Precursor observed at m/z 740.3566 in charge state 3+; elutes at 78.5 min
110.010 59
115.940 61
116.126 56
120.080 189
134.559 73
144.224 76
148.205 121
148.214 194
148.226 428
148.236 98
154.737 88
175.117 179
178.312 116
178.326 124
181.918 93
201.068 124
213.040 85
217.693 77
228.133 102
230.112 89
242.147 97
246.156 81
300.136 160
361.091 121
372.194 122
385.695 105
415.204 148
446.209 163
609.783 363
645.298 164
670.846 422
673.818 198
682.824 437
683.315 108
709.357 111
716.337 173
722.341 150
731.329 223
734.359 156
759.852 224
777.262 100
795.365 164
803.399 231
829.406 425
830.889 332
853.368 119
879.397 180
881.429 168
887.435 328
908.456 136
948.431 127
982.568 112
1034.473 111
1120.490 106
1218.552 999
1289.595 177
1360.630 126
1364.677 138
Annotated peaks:
y10 1218.55
y10^2+ 609.78
y16^2+ 830.89
y17^2+ 887.44
y14^2+ 759.85
F immonium 120.08
y1 175.12
y11 1289.60
y13^2+ 716.34
y11^2+ 645.30
y15^2+ 795.37
b4 446.21
b3-H2O 300.14
precursor-H2O^3+ 734.36
y12 1360.63
b2-H2O 201.07
y8 1034.47
int(VQ) 228.13
int(AAS) 230.11
Call: MSVQLAASAAAPSMFSLEHDR - 0.99
Elemental formula: C94H151N27O31S2
Calculated mass: 2218.0511 Da
Error: -1.4 ppm
Order taken from the database: M1-Q4, P12-S13, M14-D20

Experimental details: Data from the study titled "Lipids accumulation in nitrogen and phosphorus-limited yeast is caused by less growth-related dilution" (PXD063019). Species listed for the study: Yarrowia lipolytica and Rhodotorula toruloides. Recorded for this sample: strain: IFO0880; material: cells; method: label-free data-dependent acquisition, Orbitrap Fusion Lumos. Protein cleavage by trypsin. Fragmentation method: HCD.